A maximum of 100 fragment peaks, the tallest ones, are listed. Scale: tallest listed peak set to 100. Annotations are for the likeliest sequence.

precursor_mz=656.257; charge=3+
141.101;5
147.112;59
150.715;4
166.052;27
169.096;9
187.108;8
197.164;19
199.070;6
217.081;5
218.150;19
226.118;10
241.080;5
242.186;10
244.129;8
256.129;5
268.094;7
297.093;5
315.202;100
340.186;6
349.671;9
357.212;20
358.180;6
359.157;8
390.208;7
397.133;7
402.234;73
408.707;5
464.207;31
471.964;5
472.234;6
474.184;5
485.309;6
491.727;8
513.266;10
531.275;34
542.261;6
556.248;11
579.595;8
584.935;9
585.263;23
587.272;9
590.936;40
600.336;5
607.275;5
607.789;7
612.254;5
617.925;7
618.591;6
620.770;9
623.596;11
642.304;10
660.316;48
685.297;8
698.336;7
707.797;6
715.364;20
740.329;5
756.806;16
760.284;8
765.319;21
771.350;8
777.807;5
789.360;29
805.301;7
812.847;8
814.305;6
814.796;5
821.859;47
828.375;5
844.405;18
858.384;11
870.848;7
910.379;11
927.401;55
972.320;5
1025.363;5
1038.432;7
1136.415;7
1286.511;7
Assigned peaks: 141.101 (int(PA-CO)), 147.112 (y1), 169.096 (int(PA)), 199.070 (int(ES-H2O)), 217.081 (int(ES)), 218.150 (y2), 242.186 (b2), 244.129 (int(DK)), 256.129 (int(SPA)), 315.202 (y3), 340.186 (b3-NH3), 349.671 (b6-NH3²⁺), 357.212 (b3), 358.180 (b6²⁺), 359.157 (int(DKD)), 402.234 (y4), 472.234 (int(LDKD)), 474.184 (int(DKDD)), 485.309 (b4), 513.266 (y5-H2O), 531.275 (y5), 600.336 (b5), 623.596 (parent-H3PO4³⁺), 642.304 (y6-H2O), 660.316 (y6), 698.336 (b6-NH3), 715.364 (b6), 771.350 (y7-H2O), 789.360 (y7), 814.305 (y14-H3PO4²⁺), 814.796 (y14-H3PO4²⁺ M+1), 844.405 (b7), 858.384 (y8-H3PO4), 870.848 (y15-H3PO4²⁺)
Proposed sequence: KLDKDDES(ph)S(ph)EEESPAK (99%)
Calculated monoisotopic mass: 1965.7493 Da; Explained intensity: 53%; Backbone bonds with an ion: 13 of 15; Neutral mass: 1965.749 Da

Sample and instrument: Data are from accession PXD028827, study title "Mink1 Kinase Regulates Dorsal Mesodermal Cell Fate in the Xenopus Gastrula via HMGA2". Species of origin: Xenopus tropicalis. The sample: material: whole embryo lysate, soluble fraction; genotype: mink1 crispant; treatment: Cas9 with mink1 sgRNA injection; time: stage 12. Spectra were acquired on LTQ Orbitrap Elite.